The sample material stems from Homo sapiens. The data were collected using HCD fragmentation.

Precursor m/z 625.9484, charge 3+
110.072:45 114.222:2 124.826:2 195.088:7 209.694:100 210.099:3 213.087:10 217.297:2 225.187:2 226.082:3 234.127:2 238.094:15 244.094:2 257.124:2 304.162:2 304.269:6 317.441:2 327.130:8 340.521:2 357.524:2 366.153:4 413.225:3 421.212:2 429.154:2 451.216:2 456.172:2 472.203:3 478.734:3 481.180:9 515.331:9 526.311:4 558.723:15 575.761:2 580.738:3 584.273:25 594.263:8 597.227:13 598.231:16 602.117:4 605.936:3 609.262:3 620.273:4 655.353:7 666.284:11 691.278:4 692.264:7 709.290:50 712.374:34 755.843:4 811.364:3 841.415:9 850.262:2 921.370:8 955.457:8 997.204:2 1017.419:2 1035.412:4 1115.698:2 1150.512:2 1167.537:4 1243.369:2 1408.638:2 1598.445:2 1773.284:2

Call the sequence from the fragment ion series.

With m/z 625.9484 and charge 3+, the precursor has a neutral mass of 1874.823 Da.

y ladder from the C-terminus, baseline water + proton = 19.018:
y2 257.124: +238.106 = a gap consistent with H + T
y3 413.225: +156.101 = R
y4 526.311: +113.086 = L/I
y5 655.353: +129.042 = E
y6 712.374: +57.021 = G
y7 841.415: +129.041 = E
y8 955.457: +114.042 = N
y10 1167.537: +212.080 = a gap consistent with D + P
Step from the final y ion to the whole peptide (MH+): 708.29 = an unresolved gap

Starting from a proton (1.007), the b series reads from the N-terminus:
b? 238.094: +237.087 = an unresolved gap
b? 366.153: +128.059 = Q
b? 481.180: +115.027 = D
b? 594.263: +113.083 = L/I
b? 709.290: +115.027 = D
b? 921.370: +212.080 = a gap consistent with D + P
b? 1035.412: +114.042 = N

So far the sequence reads <237.087>QDLD<212.080>NEGELR<238.106>, with masses in place of the unread parts. Leu and Ile weigh the same, so both are written L.

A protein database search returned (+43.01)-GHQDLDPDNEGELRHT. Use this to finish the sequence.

(+43.01)-GH accounts for the 237.087 gap (calc. 237.086).
PD accounts for the 212.080 gap (calc. 212.080).
HT accounts for the 238.106 gap (calc. 238.107).
Whole peptide: calculated 1874.814 Da, measured 1874.823.

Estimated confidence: 99%
Peaks accounted for: b6+ 709.290, imm H 110.072, y6+ 712.374, y10++ 584.273, b2+ 238.094, DP internal 213.087, b4+ 481.180, y7+ 841.415, b8+ 921.370, y8+ 955.457, PDN internal 327.130, b5+ 594.263, b6-NH3+ 692.264, y5+ 655.353, p-NH3+++ 620.273, y10+ 1167.537, b3+ 366.153, y4+ 526.311, b9+ 1035.412, y13++ 755.843, b6-H2O+ 691.278, a2+ 210.099, y14-NH3++ 811.364, QDLD internal 472.203, y3+ 413.225, y10-NH3++ 575.761, y10-NH3+ 1150.512, PDNE internal 456.172, y7++ 421.212, QD internal 244.094, y2+ 257.124